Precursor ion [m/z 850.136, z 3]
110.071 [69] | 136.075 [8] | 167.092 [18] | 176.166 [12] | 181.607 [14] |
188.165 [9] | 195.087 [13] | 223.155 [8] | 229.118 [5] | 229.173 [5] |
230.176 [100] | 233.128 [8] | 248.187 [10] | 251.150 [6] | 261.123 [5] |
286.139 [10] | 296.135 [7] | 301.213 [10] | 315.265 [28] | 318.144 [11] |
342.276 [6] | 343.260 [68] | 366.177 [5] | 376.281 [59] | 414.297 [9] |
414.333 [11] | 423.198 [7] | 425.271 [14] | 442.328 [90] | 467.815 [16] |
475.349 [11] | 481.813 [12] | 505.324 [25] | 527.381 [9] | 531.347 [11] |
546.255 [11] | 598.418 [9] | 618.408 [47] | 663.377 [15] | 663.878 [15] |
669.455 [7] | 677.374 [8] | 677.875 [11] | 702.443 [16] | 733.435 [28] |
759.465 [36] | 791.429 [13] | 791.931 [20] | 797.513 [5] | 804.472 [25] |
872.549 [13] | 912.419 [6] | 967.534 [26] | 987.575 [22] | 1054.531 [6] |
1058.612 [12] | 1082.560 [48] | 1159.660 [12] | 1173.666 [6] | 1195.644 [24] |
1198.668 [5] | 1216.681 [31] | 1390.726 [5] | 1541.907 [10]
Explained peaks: 376.281 [y1 +K[+229.1629]] | 505.324 [y2 +E] | 618.408 [y3 +L] | 733.435 [y4 +D] | 804.472 [y5 +A] | 967.534 [y6 +Y] | 1082.560 [y7 +D] | 1195.644 [y8 +I] | 343.260 [b1 +[+229.1629]-I] | 442.328 [b2 +V] | 702.443 [b4 +PY] | 759.465 [b5 +G] | 872.549 [b6 +I] | 987.575 [b7 +D] | 1058.612 [b8 +A] | 1159.660 [b9 +T] | 1216.681 [b10 +G] | 677.374 [b11 2+ +H] | 791.429 [b13 2+ +ID] | 1198.668 [b10-H2O] | 315.265 [a1] | 414.333 [a2] | 167.092 [int GH-CO] | 195.087 [int GH] | 223.155 [int HI-CO] | 229.118 [int ID] | 233.128 [int PY-CO] | 251.150 [int HI] | 261.123 [int PY] | 286.139 [int GID] | 296.135 [int TGH] | 318.144 [int PYG] | 366.177 [int HID] | 423.198 [int GHID] | 546.255 [int PYGID] | 110.071 [immonium H] | 136.075 [immonium Y] | 677.875 [b11 2+ isotope] | 791.931 [b13 2+ isotope]
Rank 1: [+229.1629]-IVPYGIDATGHIDYADLEK[+229.1629] 99%
Modifications: a TMT 6/10/11-plex tag on the N-terminus and a TMT 6/10/11-plex tag on K19
Formula: C111[13C]8H184N24[15N]2O35
Calculated mass: 2547.3626 Da
Explained intensity: 72%
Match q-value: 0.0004
From protein: Serine hydroxymethyltransferase (glyA, Q8XA55)
Protein's organism: Escherichia coli
Precursor neutral mass: 2547.386 Da
Peptide ends: one end was not made by the enzyme

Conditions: The analysed material came from Escherichia coli. DH5-alpha E. coli grown in LB, lysed, trypsin-digested, TMT-labelled and multiplexed with varying carrier proteome and BSA; analysed on Orbitrap Fusion by data-dependent MS2 or SPS-MS3 with real-time search. Conditions of this sample: strain: DH5-alpha; material: cell lysate digest; medium: LB broth. The enzyme used for digestion was trypsin. Instrument: Orbitrap Fusion; fragmentation: HCD.